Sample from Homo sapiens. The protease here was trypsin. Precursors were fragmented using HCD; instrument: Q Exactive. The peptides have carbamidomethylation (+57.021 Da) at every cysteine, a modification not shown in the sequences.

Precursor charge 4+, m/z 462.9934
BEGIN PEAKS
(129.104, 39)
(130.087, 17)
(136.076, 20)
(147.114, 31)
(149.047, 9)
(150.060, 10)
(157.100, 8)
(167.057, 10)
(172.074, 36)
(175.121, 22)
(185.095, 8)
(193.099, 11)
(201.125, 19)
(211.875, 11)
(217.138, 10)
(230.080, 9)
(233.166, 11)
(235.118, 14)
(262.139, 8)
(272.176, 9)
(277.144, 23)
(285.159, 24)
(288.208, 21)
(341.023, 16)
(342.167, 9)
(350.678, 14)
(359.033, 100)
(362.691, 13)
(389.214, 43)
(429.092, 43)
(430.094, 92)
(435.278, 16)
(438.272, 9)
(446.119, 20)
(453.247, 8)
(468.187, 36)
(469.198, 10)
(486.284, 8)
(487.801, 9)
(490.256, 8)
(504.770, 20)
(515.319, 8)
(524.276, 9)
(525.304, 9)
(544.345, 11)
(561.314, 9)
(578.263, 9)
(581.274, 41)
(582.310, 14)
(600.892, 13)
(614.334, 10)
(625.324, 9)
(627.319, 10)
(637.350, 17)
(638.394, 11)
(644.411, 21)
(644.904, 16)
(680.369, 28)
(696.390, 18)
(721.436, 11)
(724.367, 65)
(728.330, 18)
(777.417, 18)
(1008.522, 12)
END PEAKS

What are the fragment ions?
129.104 y1-H2O; 130.087 y1-NH3; 147.114 y1; 262.139 y2; 285.159 internal IGN; 362.691 y6(2+); 468.187 b4; 490.256 y4; 504.770 y9(2+); 561.314 y10(2+); 578.263 internal PHEVD; 581.274 b5; 627.319 y5; 724.367 y6; 728.330 b6; 1008.522 y9

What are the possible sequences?
#1 DSHQLFIGNLPHEVDK, probability 0.99

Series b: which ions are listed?
b4, b5 and b6.